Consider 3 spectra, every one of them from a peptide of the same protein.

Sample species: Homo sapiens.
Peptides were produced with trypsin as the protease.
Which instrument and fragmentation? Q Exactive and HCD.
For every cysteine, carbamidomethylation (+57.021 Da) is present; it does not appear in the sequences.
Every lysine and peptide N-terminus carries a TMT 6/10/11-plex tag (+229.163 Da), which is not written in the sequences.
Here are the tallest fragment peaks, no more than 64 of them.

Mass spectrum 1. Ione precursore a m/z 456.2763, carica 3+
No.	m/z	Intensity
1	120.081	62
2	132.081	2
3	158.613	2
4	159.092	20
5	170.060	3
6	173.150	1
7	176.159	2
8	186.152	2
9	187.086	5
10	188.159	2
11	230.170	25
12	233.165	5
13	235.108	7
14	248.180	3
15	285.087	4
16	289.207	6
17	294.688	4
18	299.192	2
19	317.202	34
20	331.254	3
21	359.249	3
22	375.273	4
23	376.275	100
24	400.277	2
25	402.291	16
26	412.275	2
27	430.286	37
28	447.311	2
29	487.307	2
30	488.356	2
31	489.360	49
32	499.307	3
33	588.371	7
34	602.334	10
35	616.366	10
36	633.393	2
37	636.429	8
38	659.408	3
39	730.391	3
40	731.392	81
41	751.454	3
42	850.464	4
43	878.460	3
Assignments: 120.081 imm(F); 159.092 imm(W); 230.170 cleaved tag; 289.207 a1; 317.202 b1; 359.249 y1-NH3; 376.275 y1; 402.291 a2; 412.275 b2-H2O; 430.286 b2; 489.360 y2; 588.371 a3; 616.366 b3; 636.429 y3; 731.392 b4; 751.454 y4; 850.464 a5; 878.460 b5
Peptide: SLWDFLK
Estimated probability: 0.99

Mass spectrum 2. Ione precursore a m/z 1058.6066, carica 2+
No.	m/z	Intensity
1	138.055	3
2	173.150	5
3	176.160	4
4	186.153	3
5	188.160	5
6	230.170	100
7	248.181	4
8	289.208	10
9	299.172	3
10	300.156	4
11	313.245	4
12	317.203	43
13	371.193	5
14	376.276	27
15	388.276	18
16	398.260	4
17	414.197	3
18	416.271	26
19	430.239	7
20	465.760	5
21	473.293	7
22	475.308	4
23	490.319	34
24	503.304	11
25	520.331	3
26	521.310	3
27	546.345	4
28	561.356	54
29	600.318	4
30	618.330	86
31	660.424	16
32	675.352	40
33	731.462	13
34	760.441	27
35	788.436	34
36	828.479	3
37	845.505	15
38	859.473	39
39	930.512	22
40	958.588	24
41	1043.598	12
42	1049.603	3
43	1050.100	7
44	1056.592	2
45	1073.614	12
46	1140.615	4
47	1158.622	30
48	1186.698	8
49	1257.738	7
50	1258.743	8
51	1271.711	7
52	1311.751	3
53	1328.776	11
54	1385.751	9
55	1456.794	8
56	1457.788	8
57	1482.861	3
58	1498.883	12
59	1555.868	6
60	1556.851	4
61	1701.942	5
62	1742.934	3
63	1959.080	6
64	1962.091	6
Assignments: 230.170 cleaved tag; 289.208 a1; 299.172 internal LNA; 300.156 internal ALD; 317.203 b1; 371.193 internal AALD; 376.276 y1; 388.276 a2; 398.260 b2-H2O; 414.197 internal DLNA; 416.271 b2; 473.293 y2-NH3; 475.308 a3; 490.319 y2; 503.304 b3; 561.356 y3; 600.318 b4-H2O; 618.330 b4; 660.424 y4; 675.352 b5; 731.462 y5; 760.441 a6; 788.436 b6; 828.479 y6-NH3; 845.505 y6; 859.473 b7; 930.512 b8; 958.588 y7; 1043.598 b9; 1049.603 p-H2O²⁺; 1050.100 p-NH3²⁺; 1056.592 y8-NH3; 1073.614 y8; 1140.615 b10-H2O; 1158.622 b10; 1186.698 y9; 1257.738 y10; 1258.743 y10 isotope; 1271.711 b11; 1311.751 y11-NH3; 1328.776 y11; 1385.751 b12; 1456.794 b13; 1457.788 b13 isotope; 1498.883 y13; 1555.868 b14
Peptide: SVSDGIAALDLNAVANK
Estimated probability: 0.99

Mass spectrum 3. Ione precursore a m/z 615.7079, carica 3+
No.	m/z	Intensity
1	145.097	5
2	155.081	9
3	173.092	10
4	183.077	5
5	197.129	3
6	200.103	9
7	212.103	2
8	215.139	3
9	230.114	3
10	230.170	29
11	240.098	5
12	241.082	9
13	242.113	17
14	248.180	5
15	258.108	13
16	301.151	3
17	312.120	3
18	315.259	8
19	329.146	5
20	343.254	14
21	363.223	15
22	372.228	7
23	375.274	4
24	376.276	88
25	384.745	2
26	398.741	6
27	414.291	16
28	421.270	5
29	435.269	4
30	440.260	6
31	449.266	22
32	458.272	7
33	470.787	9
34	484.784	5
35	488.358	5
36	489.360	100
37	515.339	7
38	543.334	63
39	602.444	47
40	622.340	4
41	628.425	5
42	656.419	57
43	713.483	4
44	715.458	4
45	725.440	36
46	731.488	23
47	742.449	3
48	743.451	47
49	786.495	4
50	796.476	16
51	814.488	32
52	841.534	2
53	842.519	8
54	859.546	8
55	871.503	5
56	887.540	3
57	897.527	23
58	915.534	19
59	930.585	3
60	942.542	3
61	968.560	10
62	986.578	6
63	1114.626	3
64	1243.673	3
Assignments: 145.097 internal AT-CO; 155.081 internal AT-H2O; 173.092 internal AT; 200.103 internal AQ; 230.114 internal QE-CO; 230.170 cleaved tag; 240.098 internal QE-H2O; 258.108 internal QE; 301.151 internal TAQ; 315.259 a1; 329.146 internal AQE; 343.254 b1; 376.276 y1; 414.291 b2; 421.270 y5-H2O²⁺; 489.360 y2; 515.339 a3; 543.334 b3; 602.444 y3; 628.425 a4; 656.419 b4; 713.483 y4-H2O; 715.458 a5; 725.440 b5-H2O; 731.488 y4; 743.451 b5; 786.495 a6; 796.476 b6-H2O; 814.488 b6; 841.534 y5-H2O; 842.519 y5-NH3; 859.546 y5; 887.540 a7; 897.527 b7-H2O; 915.534 b7; 930.585 y6; 968.560 b8-H2O; 986.578 b8; 1114.626 b9; 1243.673 b10
Peptide: IAELSATAQEIIK
Estimated probability: 0.99

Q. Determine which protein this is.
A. Apolipoprotein B-100 (APOB, P04114).